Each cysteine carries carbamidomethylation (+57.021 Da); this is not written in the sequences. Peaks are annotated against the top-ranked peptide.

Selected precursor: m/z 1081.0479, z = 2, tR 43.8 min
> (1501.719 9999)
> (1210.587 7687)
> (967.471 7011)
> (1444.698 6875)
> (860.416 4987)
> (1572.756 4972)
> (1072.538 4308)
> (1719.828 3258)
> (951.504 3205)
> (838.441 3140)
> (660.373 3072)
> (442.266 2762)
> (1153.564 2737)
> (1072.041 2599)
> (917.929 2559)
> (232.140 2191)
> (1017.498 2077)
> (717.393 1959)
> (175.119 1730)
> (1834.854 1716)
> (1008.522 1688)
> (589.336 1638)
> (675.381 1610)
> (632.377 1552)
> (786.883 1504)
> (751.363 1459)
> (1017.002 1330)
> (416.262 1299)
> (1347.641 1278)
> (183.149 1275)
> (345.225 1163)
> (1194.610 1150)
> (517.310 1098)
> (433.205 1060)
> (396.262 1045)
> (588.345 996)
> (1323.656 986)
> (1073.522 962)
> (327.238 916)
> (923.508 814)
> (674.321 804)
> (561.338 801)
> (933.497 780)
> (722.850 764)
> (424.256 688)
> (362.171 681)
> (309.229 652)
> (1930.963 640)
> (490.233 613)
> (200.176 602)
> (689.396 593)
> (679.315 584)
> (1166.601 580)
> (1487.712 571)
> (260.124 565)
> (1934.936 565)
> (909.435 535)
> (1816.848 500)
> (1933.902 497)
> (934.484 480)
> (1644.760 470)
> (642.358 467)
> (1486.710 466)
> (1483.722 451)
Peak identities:
- y14+, 1501.72
- y11+, 1210.59
- y13+, 1444.70
- y16++, 860.42
- y15+, 1572.76
- precursor-NH3++, 1072.54
- y16+, 1719.83
- b9+, 951.50
- y8+, 838.44
- b6+, 660.37
- b4+, 442.27
- y10+, 1153.56
- precursor-H2O++, 1072.04
- y17++, 917.93
- y2+, 232.14
- y19++ isotope, 1017.50
- b7+, 717.39
- y1+, 175.12
- y17+, 1834.85
- b10+, 1008.52
- b5+, 589.34
- y7+, 675.38
- a6+, 632.38
- y15++, 786.88
- y14++, 751.36
- y19++, 1017.00
- y4+, 416.26
- y12+, 1347.64
- y3+, 345.23
- b11+, 1194.61
- y5+, 517.31
- internal VDFA, 433.21
- y6+, 588.35
- b12+, 1323.66
- b3+, 327.24
- a9+, 923.51
- y12++, 674.32
- a5+, 561.34
- b9-H2O+, 933.50
- y13++, 722.85
- b4-H2O+, 424.26
- internal VDF, 362.17
- b3-H2O+, 309.23
- a2+, 200.18
- a7+, 689.40
- b13+ isotope, 1487.71
- internal SAT, 260.12
- b17+, 1816.85
- y18+, 1933.90
- b9-NH3+, 934.48
- b6-H2O+, 642.36
- b13+, 1486.71
- y14-H2O+, 1483.72
Plausible peptides:
* KVVDFAGPHGWEYSATALGR [99%]
Modified residues: none
Mass error: +2.8 ppm
Matched intensity: 88%
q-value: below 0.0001
Protein: Type 1 encapsulin shell protein (FRAAL4503, Q0RH88)
Location: 35-54
Taxon: Frankia alni
Order not shown by the fragments: none

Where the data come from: The sample material stems from Frankia alni ACN14a. The protein sample was treated with trypsin for digestion. The measurements were made on Q Exactive.